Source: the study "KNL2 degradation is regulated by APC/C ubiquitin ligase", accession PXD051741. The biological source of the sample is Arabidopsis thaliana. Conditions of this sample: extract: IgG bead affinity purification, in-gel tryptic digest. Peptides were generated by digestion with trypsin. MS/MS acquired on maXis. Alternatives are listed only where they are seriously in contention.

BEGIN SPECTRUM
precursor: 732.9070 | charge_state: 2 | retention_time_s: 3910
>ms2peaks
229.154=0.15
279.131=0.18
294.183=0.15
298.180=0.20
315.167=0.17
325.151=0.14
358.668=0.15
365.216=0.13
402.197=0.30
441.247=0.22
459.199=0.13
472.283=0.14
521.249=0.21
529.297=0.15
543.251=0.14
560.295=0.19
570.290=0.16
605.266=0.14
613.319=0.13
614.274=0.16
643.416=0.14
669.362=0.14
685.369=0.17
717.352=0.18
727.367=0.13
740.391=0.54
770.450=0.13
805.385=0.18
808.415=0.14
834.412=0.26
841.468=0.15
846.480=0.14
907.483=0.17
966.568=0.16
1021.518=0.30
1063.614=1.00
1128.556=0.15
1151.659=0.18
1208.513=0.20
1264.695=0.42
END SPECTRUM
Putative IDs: {"SLNSPLLAVEFFK": "99%"}
Modifications: none
Elemental formula: C70H109N15O19
Precursor error: -2.0 ppm
Intensity explained: 40%
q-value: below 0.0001
Neutral mass: 1463.799 Da
Fragment assignments: 294.183 is y2, 315.167 is b3, 402.197 is b4, 441.247 is y3, 570.290 is y4, 669.362 is y5, 740.391 is y6, 966.568 is y8, 1063.614 is y9, 1264.695 is y11